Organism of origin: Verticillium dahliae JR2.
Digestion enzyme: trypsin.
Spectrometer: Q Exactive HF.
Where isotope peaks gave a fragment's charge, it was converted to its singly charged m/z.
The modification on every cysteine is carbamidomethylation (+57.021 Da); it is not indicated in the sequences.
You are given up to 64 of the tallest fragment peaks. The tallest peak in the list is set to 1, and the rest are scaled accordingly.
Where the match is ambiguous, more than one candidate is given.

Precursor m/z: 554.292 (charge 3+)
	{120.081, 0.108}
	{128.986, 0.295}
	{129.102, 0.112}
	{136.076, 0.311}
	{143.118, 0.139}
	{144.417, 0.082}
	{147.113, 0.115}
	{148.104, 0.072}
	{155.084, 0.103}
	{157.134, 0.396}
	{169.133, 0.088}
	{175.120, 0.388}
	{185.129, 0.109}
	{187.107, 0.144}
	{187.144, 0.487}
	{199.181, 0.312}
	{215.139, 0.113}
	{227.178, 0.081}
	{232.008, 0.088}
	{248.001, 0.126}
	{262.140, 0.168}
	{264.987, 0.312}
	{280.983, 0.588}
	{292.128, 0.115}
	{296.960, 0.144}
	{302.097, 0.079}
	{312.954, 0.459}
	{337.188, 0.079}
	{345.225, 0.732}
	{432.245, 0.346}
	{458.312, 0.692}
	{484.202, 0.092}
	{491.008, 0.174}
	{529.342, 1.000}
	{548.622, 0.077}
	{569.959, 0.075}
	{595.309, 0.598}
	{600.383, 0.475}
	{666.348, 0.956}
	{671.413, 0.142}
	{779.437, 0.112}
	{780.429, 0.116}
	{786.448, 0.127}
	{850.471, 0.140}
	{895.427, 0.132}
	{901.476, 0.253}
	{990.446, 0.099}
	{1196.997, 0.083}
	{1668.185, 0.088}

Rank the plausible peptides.
TLYEGPVDDAAAIGIR
Chance of being right: 99%

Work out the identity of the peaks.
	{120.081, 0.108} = unassigned
	{128.986, 0.295} = unassigned
	{129.102, 0.112} = unassigned
	{136.076, 0.311} = Y immonium
	{143.118, 0.139} = unassigned
	{144.417, 0.082} = unassigned
	{147.113, 0.115} = unassigned
	{148.104, 0.072} = unassigned
	{155.084, 0.103} = int(GP)
	{157.134, 0.396} = int(AI-CO)
	{169.133, 0.088} = unassigned
	{175.120, 0.388} = y1
	{185.129, 0.109} = int(AI)
	{187.107, 0.144} = unassigned
	{187.144, 0.487} = a2
	{199.181, 0.312} = unassigned
	{215.139, 0.113} = b2
	{227.178, 0.081} = unassigned
	{232.008, 0.088} = unassigned
	{248.001, 0.126} = unassigned
	{262.140, 0.168} = unassigned
	{264.987, 0.312} = unassigned
	{280.983, 0.588} = unassigned
	{292.128, 0.115} = unassigned
	{296.960, 0.144} = unassigned
	{302.097, 0.079} = int(DDA)
	{312.954, 0.459} = unassigned
	{337.188, 0.079} = unassigned
	{345.225, 0.732} = y3
	{432.245, 0.346} = unassigned
	{458.312, 0.692} = y4
	{484.202, 0.092} = unassigned
	{491.008, 0.174} = unassigned
	{529.342, 1.000} = y5
	{548.622, 0.077} = p-NH3+++
	{569.959, 0.075} = unassigned
	{595.309, 0.598} = unassigned
	{600.383, 0.475} = y6
	{666.348, 0.956} = unassigned
	{671.413, 0.142} = y7
	{779.437, 0.112} = unassigned
	{780.429, 0.116} = unassigned
	{786.448, 0.127} = y8
	{850.471, 0.140} = unassigned
	{895.427, 0.132} = unassigned
	{901.476, 0.253} = y9
	{990.446, 0.099} = b9
	{1196.997, 0.083} = unassigned
	{1668.185, 0.088} = unassigned

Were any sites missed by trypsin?
Zero missed sites.